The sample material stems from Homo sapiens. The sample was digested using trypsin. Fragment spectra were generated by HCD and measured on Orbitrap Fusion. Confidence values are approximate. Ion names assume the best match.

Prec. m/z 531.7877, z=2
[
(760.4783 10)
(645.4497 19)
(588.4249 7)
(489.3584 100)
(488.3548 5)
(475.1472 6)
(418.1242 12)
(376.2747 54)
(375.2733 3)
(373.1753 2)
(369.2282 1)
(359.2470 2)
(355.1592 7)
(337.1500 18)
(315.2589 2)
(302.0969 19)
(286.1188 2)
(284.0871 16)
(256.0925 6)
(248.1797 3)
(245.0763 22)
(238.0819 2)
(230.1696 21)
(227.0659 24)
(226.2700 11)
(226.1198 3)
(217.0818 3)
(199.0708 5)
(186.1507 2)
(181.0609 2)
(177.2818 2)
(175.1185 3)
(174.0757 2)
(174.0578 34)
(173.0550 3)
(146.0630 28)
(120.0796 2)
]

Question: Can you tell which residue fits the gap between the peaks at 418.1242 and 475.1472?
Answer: Taking the difference yields 57.0230, in agreement with glycine (G), residue mass 57.0215.

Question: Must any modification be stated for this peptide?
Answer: Yes, report acetylation on the N-terminus and a TMT 6/10/11-plex tag on K7.

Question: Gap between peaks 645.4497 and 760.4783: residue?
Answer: It works out to 115.0286, which fits aspartate (D) (residue mass 115.0269).

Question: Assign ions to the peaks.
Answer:
  376.2747 y1 +K(+229.16)
  489.3584 y2 +L
  588.4249 y3 +V
  645.4497 y4 +G
  760.4783 y5 +D
  174.0578 b1 +(+42.01)-M
  418.1242 b3 +ED
  475.1472 b4 +G
  359.2470 y1-NH3
  146.0630 a1
  173.0550 int DG
  217.0818 int ED-CO
  227.0659 int ED-H2O
  245.0763 int ED
  284.0871 int EDG-H2O
  302.0969 int EDG
  230.1696 intact tag

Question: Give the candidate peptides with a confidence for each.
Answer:
  (+42.01)-MEDGVLK(+229.16) 0.99

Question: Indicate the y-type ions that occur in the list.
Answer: y1, y2, y3, y4 and y5.